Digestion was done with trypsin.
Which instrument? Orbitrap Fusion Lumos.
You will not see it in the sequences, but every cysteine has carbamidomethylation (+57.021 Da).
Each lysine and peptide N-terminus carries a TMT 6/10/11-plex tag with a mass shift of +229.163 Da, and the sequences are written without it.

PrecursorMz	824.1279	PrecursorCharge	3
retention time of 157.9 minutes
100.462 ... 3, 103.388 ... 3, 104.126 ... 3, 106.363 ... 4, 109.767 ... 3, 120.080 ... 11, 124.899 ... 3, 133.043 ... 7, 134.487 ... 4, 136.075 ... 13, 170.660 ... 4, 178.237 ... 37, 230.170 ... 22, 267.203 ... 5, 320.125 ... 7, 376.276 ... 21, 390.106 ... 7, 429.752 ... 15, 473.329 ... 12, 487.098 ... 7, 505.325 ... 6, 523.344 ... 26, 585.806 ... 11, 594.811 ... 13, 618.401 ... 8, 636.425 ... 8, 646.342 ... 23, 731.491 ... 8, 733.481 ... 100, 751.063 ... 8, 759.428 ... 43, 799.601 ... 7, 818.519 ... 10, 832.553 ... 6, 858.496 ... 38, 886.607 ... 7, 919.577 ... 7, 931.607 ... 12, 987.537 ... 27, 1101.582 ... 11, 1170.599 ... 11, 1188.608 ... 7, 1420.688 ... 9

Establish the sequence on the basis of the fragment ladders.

A neutral mass of 2469.362 Da follows from the precursor at m/z 824.1279 with charge 3+.

y series, read from the C-terminus, beginning at water plus a proton (19.018):
y1 376.276: +357.258 = K(+229.16)
y2 523.344: +147.068 = F
y3 636.425: +113.081 = L/I
y4 733.481: +97.056 = P
y5 832.553: +99.072 = V
y6 919.577: +87.024 = S
Last y -> MH+ (whole peptide): 1550.79 = a gap that this step does not resolve

Start at 1.007 (a proton) and follow the b series from the N-terminus:
b? 646.342: +645.335 = a gap that this step does not resolve
b? 759.428: +113.086 = L/I
b? 858.496: +99.068 = V
b? 987.537: +129.041 = E
b? 1101.582: +114.045 = N
b? 1188.608: +87.026 = S

Given the precursor mass, the b ion at 1188.608 and the y ion at 919.577 break bonds that are 363.19 apart: a gap that this step does not resolve

Combined: [gap 645.335]LVENS[gap 363.19]SVPLFK. These steps give only the mass of each gap. Leu and Ile weigh the same, so both are written L.

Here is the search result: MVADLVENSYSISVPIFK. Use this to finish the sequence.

(tmt)-MVAD accounts for the 645.335 gap (calc. 645.336).
YSI accounts for the 363.19 gap (calc. 363.179).
The peptide's calculated mass is 2469.359 Da.

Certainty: 0.99
What each peak is:
imm. F	120.080
imm. Y	136.075
whole tag	230.170
y1	376.276
y2	523.344
y3	636.425
b4	646.342
y4	733.481
b5	759.428
y5	832.553
b6	858.496
y6	919.577
b7	987.537
b8	1101.582
b9-H2O	1170.599
b9	1188.608
b11-H2O	1420.688